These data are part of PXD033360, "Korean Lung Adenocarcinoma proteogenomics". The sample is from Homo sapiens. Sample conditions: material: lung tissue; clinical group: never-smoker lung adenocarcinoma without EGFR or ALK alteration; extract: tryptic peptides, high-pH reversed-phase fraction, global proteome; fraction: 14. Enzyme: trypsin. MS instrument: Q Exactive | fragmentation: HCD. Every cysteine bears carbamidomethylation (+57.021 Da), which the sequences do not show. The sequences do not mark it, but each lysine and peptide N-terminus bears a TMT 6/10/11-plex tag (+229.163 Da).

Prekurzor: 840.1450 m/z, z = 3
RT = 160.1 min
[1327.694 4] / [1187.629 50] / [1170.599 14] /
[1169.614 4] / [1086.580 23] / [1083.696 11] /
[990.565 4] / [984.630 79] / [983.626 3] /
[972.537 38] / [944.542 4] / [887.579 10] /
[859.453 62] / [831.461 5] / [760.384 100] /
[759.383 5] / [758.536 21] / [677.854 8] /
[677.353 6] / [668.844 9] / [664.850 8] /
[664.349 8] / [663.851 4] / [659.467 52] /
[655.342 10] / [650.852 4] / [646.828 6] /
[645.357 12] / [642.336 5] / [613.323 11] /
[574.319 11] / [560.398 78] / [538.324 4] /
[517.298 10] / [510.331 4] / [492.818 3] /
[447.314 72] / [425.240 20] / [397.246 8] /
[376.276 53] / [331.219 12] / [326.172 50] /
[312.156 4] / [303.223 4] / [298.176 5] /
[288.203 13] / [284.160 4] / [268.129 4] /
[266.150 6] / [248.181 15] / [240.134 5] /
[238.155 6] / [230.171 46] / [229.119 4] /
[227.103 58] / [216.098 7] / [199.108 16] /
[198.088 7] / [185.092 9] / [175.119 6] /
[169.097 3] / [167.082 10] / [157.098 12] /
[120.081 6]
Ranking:
  TWGADVINM(ox)TTVPEVVLAK, probability 70%
  TWGADVINTM(ox)TVPEVVLAK, probability 15%
The order of two neighbouring residues is in doubt.
Observed mass: 2517.413 Da
Fragment annotation under the best match: b5 = 760.384 | y7 = 984.630 | y3 = 560.398 | y2 = 447.314 | b6 = 859.453 | internal PE = 227.103 | y1 = 376.276 | y4 = 659.467 | internal VPE = 326.172 | tag ion = 230.171 | b7 = 972.537 | b8 = 1086.580 | y5 = 758.536 | internal VPEV = 425.240 | internal PE-CO = 199.108 | b4 = 645.357 | b1 = 331.219 | b3 = 574.319 | y8 = 1083.696 | b2 = 517.298 | y6 = 887.579 | a6 = 831.461 | internal TVP = 298.176 | b9-CH4SO = 1169.614 | internal PEVVL = 538.324 | a1 = 303.223 | a7 = 944.542 | internal EV = 229.119 | y7^2 = 492.818